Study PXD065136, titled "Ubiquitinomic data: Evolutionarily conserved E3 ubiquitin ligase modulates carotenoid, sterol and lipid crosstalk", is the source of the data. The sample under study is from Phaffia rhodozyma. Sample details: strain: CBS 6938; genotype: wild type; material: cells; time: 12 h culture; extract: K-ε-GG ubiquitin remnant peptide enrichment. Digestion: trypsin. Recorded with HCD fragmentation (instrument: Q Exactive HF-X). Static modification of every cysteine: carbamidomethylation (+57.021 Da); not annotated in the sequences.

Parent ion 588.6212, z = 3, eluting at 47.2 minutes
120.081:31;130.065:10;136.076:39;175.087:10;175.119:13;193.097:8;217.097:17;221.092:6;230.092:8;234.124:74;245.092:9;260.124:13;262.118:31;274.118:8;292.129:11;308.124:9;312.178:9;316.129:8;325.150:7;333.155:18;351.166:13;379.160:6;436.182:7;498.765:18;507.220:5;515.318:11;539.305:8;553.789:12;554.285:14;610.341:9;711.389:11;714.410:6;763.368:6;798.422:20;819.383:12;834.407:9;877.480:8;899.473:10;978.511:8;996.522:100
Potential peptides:
1. NFASGYQPTSTANIHR - 0.99
Modifications: none; Molecular formula: C76H114N24O25; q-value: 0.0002; Stretches of unproven order: N1-F2, S4-Q7, N13-I14
Matched peaks:
120.081,immonium F
136.076,immonium Y
175.119,y1
193.097,GY-CO internal
221.092,GY internal
234.124,a2
245.092,b2-NH3
260.124,STA internal
262.118,b2
292.129,YQ internal
308.124,SGY internal
312.178,y2
316.129,b3-NH3
333.155,b3
379.160,ASGY internal
436.182,SGYQ internal
498.765,y9^2
539.305,y4
553.789,y10-H2O^2
554.285,y10-NH3^2
610.341,y5
711.389,y6
798.422,y7
899.473,y8
978.511,y9-H2O
996.522,y9